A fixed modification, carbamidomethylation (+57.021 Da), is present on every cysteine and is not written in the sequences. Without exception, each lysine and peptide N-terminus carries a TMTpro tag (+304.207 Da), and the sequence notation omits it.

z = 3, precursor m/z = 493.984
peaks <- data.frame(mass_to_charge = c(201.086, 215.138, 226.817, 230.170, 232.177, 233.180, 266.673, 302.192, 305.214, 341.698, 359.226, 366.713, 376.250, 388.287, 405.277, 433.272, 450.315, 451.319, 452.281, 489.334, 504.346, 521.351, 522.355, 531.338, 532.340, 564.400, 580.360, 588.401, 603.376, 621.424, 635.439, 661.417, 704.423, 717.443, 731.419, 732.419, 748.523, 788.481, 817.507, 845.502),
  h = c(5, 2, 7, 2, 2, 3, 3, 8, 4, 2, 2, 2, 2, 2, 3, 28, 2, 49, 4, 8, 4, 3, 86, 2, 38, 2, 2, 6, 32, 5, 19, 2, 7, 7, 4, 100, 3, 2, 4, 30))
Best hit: QVAELIAK (confident, 99%)
Mods: only the fixed ones | Elemental formula: C55[13C]14H120N12[15N]4O18 | Monoisotopic mass: 1478.9318 Da | Matched intensity: 83% | Backbone bonds with an ion: 7 of 7 | Neutral mass: 1478.930 Da
Ion assignments: [(201.09, "int(AE)"), (305.21, "cleaved tag"), (405.28, "a1"), (433.27, "b1"), (451.32, "y1"), (504.35, "a2"), (522.36, "y2"), (532.34, "b2"), (603.38, "b3"), (635.44, "y3"), (704.42, "a4"), (732.42, "b4"), (748.52, "y4"), (817.51, "a5"), (845.50, "b5")]
Apparently also in the isolation window: AIVEAAGLK/3 at m/z 493.98, with b2 489.33, y2 564.40, b3 588.40, y3 621.42, b4 717.44, b5 788.48

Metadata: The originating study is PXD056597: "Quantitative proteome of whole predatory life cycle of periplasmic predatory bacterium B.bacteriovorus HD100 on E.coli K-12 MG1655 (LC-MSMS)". Taxonomy: Bdellovibrio bacteriovorus HD100. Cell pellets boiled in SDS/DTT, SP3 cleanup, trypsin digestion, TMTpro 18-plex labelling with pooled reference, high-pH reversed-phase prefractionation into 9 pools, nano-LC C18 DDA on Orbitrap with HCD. Conditions of this sample: strain: HD100 and K-12 MG1655; material: cell pellet; genotype: wild type; medium: Ca/HEPES buffer. Digestion of the proteins employed trypsin. MS instrument: Orbitrap Fusion Lumos.